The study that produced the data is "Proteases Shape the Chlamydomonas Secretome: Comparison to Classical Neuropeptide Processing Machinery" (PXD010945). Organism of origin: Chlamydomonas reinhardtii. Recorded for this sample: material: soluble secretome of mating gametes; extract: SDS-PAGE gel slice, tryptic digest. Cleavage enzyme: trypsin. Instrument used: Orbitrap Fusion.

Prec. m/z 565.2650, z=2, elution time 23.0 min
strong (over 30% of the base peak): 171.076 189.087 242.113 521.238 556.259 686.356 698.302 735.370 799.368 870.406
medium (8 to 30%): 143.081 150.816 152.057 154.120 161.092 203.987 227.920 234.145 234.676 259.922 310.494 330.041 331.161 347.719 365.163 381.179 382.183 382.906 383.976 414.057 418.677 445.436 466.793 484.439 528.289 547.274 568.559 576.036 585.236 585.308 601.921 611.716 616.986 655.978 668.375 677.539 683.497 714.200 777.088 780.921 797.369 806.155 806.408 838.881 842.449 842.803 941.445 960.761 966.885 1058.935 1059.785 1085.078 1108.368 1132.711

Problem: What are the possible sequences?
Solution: STAATLM(+15.99)GM(+15.99)SK
ID confidence: almost certain, 99%

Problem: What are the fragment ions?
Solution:
242.113 b3-H2O+
799.368 y7+
870.406 y8+
735.370 y7-CH4SO+
171.076 b2-H2O+
521.238 y5-CH4SO+
189.087 b2+
556.259 p-H2O++
806.408 y8-CH4SO+
941.445 y9+
585.236 y5+
161.092 a2+
234.145 y2+
331.161 b4+
381.179 y3+

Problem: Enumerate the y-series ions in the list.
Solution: y2, y3, y5, y7, y8 and y9.

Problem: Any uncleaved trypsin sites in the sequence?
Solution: Missed cleavages: none.

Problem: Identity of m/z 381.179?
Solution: The signal at m/z 381.179 corresponds to y3+, namely the last 3 residues (MSK), charge 1+.

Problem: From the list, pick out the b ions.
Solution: b2 and b4.